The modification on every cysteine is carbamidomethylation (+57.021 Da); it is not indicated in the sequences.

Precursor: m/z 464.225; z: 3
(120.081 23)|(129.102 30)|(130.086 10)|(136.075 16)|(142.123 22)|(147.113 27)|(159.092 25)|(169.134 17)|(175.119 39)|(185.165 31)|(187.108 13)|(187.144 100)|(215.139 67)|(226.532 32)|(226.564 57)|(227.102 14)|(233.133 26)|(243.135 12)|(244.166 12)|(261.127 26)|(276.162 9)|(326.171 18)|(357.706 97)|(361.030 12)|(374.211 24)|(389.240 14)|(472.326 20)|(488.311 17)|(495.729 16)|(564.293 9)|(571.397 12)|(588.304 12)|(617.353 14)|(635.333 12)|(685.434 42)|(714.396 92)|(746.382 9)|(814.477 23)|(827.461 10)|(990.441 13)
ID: TLWDEAENKER (90%)
Modifications: none; Calculated monoisotopic mass: 1389.6525 Da; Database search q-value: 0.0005; From protein: Thymidylate kinase (FOMPIDRAFT_1117084, S8EDI9); Position in protein: 217-227; Measured neutral mass: 1389.653 Da; Order not fixed by the main ion series: T1-L2, D4-E5, A6-E10
Fragment ions: 159.092 = immonium W, 175.119 = y1, 187.144 = a2, 215.139 = b2, 495.729 = y8^2, 746.382 = y6
Further peaks fit a co-eluting peptide: IENVVVVR/2 at m/z 464.28, with 243.135 = b2, 472.326 = y4, 571.397 = y5, 685.434 = y6, 814.477 = y7

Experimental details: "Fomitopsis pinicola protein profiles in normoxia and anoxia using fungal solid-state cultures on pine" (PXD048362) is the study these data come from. Origin (species): Fomitopsis pinicola. Proteins were subjected to digestion with trypsin. Data were collected on Orbitrap Exploris 480.